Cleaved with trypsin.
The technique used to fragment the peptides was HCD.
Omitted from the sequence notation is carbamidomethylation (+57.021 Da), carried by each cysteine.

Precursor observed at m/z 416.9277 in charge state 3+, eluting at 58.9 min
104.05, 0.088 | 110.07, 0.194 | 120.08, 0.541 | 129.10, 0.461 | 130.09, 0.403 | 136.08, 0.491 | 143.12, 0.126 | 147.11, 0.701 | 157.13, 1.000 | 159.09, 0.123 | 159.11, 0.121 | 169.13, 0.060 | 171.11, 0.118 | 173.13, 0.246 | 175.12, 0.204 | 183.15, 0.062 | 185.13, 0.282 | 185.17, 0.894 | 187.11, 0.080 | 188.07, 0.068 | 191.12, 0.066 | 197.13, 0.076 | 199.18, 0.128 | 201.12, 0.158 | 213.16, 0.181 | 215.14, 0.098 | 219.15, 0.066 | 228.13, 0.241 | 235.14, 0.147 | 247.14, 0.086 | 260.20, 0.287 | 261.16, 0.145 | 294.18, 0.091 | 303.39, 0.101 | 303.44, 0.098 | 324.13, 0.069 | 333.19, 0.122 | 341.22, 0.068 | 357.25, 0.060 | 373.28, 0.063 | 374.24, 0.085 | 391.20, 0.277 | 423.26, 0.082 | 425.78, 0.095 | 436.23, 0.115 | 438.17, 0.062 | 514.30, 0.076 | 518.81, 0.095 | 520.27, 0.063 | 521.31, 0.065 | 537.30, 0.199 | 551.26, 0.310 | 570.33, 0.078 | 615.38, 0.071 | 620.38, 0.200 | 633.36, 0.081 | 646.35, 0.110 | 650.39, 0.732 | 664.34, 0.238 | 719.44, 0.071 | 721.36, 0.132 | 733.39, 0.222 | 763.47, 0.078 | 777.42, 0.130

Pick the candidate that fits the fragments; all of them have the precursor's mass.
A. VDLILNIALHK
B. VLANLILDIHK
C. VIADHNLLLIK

Selected: C, VIADHNLLLIK. Matched b and y ions stand at 1 for A, 3 for B and 7 for C.

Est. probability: 0.99
Assignments: {"110.07": "imm H", "129.10": "y1-H2O", "130.09": "y1-NH3", "147.11": "y1", "185.17": "a2", "213.16": "b2", "260.20": "y2", "324.13": "internal ADH", "341.22": "internal NLL", "357.25": "y6 2+", "373.28": "y3", "425.78": "y7 2+", "438.17": "internal ADHN", "518.81": "y9 2+"}